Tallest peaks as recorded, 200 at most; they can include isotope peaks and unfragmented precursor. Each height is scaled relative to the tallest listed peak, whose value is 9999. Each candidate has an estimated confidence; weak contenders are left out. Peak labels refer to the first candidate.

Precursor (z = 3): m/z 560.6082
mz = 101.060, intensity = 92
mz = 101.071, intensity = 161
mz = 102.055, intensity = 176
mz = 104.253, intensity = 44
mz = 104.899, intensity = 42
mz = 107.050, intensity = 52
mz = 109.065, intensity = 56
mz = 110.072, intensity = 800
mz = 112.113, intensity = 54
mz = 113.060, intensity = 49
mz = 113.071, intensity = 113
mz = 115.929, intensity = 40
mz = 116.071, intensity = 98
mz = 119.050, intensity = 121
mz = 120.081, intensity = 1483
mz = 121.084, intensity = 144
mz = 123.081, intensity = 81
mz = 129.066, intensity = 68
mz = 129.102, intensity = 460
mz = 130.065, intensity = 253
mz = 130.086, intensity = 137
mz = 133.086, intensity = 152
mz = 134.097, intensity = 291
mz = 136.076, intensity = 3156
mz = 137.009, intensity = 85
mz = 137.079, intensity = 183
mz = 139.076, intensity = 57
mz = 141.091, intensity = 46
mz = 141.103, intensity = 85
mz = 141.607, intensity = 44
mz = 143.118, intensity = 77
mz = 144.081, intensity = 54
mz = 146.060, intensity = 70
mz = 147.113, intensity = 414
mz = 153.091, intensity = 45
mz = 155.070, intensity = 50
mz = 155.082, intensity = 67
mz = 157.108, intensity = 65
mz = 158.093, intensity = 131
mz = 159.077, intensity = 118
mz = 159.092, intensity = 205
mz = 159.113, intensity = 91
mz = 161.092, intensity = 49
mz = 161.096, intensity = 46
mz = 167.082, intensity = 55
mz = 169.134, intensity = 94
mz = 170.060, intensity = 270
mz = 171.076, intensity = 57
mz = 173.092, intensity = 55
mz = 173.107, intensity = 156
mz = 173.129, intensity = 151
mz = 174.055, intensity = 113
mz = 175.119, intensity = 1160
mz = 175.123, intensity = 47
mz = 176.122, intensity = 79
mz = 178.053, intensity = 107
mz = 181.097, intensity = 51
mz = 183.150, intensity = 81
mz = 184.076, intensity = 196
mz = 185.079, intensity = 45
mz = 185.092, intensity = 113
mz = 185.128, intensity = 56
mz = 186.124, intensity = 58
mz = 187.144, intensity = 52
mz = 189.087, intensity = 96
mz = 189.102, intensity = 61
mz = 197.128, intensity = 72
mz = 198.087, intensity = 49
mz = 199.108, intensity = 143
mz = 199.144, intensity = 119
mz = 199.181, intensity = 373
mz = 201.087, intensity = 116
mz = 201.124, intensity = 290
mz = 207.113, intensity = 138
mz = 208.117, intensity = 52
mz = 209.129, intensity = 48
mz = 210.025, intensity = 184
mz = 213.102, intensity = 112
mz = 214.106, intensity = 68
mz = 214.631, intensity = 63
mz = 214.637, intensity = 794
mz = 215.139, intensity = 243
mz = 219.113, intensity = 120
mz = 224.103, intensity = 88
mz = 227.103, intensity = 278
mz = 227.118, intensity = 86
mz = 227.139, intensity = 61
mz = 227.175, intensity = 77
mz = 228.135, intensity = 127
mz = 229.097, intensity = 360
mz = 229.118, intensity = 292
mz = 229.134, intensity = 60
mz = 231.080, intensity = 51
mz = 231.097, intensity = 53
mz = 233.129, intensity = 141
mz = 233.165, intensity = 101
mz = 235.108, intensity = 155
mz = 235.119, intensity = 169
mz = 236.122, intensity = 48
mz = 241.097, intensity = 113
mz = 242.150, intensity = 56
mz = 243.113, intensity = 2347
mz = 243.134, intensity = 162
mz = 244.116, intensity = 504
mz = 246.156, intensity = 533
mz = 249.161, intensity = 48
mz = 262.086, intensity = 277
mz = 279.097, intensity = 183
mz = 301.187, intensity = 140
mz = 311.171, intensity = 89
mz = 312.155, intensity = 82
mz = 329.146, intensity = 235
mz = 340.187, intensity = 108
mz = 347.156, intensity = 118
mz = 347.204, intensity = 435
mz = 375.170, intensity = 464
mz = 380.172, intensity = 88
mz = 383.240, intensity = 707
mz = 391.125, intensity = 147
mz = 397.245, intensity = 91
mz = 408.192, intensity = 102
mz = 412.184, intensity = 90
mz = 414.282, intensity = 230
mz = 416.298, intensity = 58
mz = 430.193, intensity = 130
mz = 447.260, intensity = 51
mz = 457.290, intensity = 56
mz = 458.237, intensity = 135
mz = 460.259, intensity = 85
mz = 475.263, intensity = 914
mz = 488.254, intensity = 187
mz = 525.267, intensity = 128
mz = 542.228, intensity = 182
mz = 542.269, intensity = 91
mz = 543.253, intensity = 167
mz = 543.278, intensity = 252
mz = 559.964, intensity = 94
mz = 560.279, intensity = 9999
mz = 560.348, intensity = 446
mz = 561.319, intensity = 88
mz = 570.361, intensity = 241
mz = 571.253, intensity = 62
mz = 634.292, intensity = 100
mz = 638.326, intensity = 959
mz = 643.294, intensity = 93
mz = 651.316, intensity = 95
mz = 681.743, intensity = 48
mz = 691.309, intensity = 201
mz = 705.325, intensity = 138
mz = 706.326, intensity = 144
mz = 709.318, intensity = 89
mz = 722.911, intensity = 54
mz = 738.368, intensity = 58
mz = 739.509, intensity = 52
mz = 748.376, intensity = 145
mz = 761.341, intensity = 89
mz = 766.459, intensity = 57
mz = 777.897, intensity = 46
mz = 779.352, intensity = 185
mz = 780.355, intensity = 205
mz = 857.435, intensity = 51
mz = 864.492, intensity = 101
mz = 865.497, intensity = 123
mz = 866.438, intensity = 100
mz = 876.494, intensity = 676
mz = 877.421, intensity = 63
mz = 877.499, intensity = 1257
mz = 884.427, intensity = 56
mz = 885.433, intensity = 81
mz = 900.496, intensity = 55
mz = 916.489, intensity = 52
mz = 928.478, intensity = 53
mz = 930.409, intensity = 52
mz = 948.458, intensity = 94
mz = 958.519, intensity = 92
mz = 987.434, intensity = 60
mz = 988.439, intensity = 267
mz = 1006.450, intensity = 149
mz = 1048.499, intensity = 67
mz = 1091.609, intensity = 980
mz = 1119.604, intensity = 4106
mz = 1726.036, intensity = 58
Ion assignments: y1 +R = 175.12; y3 +AT = 347.20; y4 +Q = 475.26; y5 +Y = 638.33; y7 +DL = 866.44; b2 +M[Oxidation]N = 262.09; b3 +L = 375.17; b4 +I = 488.25; b5 +Y = 651.32; y1-18 = 157.11; y1-17 = 158.09; y4-17 = 458.24; b2-64 = 198.09; b3-64 = 311.17; b5-17 = 634.29; a4 = 460.26; immonium Q = 101.07; immonium Y = 136.08; immonium Y iso1 = 137.08; y1 iso1 = 176.12
Candidate: M[Oxidation]NLIYYDLYQATR (confidence 0.98)
Elemental formula: C76H114N18O23S
Error: +0.2 ppm
Share of listed intensity explained: 17%
Bonds covered: 9 of 12
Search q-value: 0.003
Order taken from the database: M1-N2, D7-L8, A11-T12

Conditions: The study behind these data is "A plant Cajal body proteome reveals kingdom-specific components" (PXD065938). Sample from Nicotiana benthamiana. Formaldehyde-fixed leaves; FANS then FAPS of CoilinA-GFP particles, ultracentrifugation; or TurboID biotin labelling with streptavidin enrichment. SDS-PAGE in-gel digestion, C18 StageTips; nanoLC-MS/MS on Exploris 480 (top20 HCD) or Q Exactive HF (top7). The sample: material: leaf; extract: streptavidin-enriched biotinylated proteins; treatment: biotin labelling; method: Q Exactive HF, top7; pooled peak list. Enzyme used for proteolysis: trypsin. The software merged each recognised isotope cluster into one peak at charge 1.